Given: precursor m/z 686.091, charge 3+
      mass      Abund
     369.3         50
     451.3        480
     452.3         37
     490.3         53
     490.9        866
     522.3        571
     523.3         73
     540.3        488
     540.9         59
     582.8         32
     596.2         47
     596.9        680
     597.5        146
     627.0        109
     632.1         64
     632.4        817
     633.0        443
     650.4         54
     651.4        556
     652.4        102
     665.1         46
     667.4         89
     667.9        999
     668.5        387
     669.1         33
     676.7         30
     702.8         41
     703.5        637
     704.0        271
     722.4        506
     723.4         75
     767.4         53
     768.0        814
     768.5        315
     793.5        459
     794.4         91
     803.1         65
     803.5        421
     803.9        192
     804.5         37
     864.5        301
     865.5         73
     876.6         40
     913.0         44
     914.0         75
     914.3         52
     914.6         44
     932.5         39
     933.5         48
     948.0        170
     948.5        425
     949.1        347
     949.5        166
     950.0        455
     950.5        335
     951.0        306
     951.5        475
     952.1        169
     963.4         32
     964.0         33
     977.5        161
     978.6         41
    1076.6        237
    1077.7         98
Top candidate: (tmtpro)-K(tmtpro)QDVLAAAEAK(tmtpro), near certain, 99%
Modifications: a TMTpro tag on the N-terminus, a TMTpro tag on K1 and a TMTpro tag on K11; Elemental formula: C73[13C]21H161N17[15N]6O26; Calculated monoisotopic mass: 2055.2510 Da; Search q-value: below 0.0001; Order taken from the database: Q2-D3
Fragment ions:
| m/z | ion |
|---|---|
| 667.9 | b7 2+ |
| 490.9 | b3 2+ |
| 632.4 | b6 2+ |
| 768.0 | b9 2+ |
| 703.5 | b8 2+ |
| 522.3 | y2 |
| 651.4 | y3 |
| 722.4 | y4 |
| 540.3 | b4 2+ |
| 451.3 | y1 |
| 793.5 | y5 |
| 803.5 | b10 2+ |
| 864.5 | y6 |
| 1076.6 | y8 |
| 977.5 | y7 |
| 652.4 | y3 M+1 |
| 1077.7 | y8 M+1 |
| 794.4 | y5 M+1 |
| 723.4 | y4 M+1 |
| 523.3 | y2 M+1 |
| 369.3 | b1 2+ |
| 978.6 | y7 M+1 |
| 452.3 | y1 M+1 |

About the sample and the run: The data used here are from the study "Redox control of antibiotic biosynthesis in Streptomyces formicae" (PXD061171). The sample was prepared from Streptomyces formicae. The protein sample was treated with trypsin for digestion. Acquisition details: instrument Orbitrap Eclipse, fragmentation CID. Low-resolution MS/MS; allow 0.5 m/z on fragment masses.